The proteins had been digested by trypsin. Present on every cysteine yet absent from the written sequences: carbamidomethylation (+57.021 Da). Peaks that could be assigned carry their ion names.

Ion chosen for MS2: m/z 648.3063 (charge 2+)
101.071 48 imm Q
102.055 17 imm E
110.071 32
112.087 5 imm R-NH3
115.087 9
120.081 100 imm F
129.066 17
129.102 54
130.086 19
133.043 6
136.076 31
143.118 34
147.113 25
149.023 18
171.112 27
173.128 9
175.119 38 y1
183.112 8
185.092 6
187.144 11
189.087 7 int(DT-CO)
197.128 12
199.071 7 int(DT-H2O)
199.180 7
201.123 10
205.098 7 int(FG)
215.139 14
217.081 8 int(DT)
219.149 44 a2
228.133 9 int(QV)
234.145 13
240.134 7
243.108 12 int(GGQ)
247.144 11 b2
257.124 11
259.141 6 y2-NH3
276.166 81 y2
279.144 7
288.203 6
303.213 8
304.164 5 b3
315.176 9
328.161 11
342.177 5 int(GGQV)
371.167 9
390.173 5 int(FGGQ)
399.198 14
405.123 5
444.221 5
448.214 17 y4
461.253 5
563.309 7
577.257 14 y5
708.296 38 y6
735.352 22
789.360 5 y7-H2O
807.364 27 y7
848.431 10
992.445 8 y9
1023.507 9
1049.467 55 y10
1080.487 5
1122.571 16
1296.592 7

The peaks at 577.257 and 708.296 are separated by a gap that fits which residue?
The gap amounts to 131.039; the matching residue is methionine (M) at residue mass 131.040.

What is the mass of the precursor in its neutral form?
Applying (m/z − 1.00728) × 2 yields 1294.598 Da.

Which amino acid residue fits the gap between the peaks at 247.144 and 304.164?
gap=57.020; residue=glycine (G); residue mass=57.021

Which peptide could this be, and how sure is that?
VFGGQVMEGDTR
Match probability: 99%
Next best: none

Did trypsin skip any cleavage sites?
No site was missed.

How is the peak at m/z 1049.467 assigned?
m/z 1049.467 is identified as y10, representing the last 10 residues (GGQVMEGDTR), charge 1+.

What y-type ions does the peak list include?
y1, y2, y4, y5, y6, y7, y9 and y10.

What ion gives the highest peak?
The peak at m/z 120.081 comes from imm F, that is, the immonium ion of phenylalanine.